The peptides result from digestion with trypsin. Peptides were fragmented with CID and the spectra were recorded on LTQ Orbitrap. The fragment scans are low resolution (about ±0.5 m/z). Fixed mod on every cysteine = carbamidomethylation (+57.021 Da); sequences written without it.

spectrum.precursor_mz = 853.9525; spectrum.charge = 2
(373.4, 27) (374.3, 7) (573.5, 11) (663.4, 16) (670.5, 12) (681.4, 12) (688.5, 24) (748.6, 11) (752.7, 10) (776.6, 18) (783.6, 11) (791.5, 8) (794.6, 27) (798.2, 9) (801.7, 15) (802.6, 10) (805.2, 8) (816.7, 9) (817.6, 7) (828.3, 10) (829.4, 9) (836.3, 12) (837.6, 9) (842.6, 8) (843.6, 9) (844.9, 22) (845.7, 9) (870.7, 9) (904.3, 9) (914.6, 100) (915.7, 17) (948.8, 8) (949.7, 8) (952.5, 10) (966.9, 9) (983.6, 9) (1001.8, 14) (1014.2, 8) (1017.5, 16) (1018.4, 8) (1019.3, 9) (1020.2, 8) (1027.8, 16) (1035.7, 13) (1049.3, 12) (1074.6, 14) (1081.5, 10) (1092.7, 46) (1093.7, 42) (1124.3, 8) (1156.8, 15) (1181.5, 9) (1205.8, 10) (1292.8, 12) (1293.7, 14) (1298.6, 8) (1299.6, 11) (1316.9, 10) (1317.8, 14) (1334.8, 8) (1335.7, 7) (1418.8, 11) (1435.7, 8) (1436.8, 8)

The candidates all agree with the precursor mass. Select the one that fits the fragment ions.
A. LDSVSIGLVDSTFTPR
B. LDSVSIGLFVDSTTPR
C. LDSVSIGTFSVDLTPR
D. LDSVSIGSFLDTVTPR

LDSVSIGSFLDTVTPR, choice D. In terms of matched b and y ions, the counts are 7 for A, 7 for B, 7 for C and 12 for D.

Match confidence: 99%
Assigned peaks: 373.4 y3 | 573.5 y5 | 688.5 y6 | 801.7 y7 | 948.8 y8 | 1035.7 y9 | 1092.7 y10 | 1205.8 y11 | 1292.8 y12 | 1334.8 b13 | 1435.7 b14 | 374.3 y3 iso1 | 1335.7 b13 iso1 | 1436.8 b14 iso1